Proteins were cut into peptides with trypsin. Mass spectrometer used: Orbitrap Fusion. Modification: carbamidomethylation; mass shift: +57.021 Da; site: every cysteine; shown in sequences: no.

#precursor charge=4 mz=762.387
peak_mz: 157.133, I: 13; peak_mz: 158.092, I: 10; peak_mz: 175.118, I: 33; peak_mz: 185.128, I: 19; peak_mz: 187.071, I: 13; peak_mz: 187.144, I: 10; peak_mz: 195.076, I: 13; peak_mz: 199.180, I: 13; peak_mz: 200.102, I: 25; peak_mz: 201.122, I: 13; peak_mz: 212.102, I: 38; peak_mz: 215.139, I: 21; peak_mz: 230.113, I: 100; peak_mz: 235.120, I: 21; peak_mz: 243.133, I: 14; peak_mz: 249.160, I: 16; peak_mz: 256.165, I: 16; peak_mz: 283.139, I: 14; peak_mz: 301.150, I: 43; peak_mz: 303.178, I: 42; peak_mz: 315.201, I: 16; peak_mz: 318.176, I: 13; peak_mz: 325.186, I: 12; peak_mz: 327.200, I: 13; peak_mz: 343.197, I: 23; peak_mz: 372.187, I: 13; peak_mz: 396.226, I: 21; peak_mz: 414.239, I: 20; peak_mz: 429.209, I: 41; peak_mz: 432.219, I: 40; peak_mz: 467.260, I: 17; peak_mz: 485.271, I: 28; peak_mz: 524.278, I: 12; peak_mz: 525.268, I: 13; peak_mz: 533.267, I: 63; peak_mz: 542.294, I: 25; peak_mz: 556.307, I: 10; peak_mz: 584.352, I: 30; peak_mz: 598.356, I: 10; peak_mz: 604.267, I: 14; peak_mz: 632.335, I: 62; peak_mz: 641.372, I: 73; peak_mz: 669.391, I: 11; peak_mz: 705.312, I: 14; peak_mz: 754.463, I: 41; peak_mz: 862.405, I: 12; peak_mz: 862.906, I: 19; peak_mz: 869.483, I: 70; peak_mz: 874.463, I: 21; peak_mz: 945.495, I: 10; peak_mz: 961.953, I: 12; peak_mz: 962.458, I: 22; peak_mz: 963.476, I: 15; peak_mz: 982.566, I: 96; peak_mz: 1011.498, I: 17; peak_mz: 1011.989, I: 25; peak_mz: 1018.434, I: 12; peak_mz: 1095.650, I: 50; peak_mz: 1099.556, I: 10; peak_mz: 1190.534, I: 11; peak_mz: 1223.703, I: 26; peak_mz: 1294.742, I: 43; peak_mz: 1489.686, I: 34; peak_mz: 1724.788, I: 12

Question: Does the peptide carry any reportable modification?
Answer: Negative.

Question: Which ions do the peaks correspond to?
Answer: 175.118 -> y1, 303.178 -> y3, 432.219 -> y4, 533.267 -> y5, 632.335 -> y6, 874.463 -> y8, 945.495 -> y9, 1489.686 -> y14, 862.405 -> y16^2, 961.953 -> y18^2, 230.113 -> b3, 343.197 -> b4, 485.271 -> b6, 598.356 -> b7, 669.391 -> b8, 158.092 -> y1-17, 372.187 -> y7-18^2, 212.102 -> b3-18, 325.186 -> b4-18, 396.226 -> b5-18, 467.260 -> b6-18, 315.201 -> a4, 157.133 -> AI-28 internal, 185.128 -> AI internal, 187.071 -> GE internal, 200.102 -> AQ internal, 201.122 -> VT internal, 215.139 -> LE-28 internal, 235.120 -> PH internal, 243.133 -> LE internal, 256.165 -> AIA internal, 327.200 -> AIAA internal, 862.906 -> y16^2 M+1, 962.458 -> y18^2 M+1

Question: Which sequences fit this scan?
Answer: ASAIAALAGEGIVAQPHPACDTALEVTEGAR, 0.99

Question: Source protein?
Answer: NOL1/NOP2/sun family protein (SPO2037, Q5LRT7, Ruegeria pomeroyi), residues 158 to 188.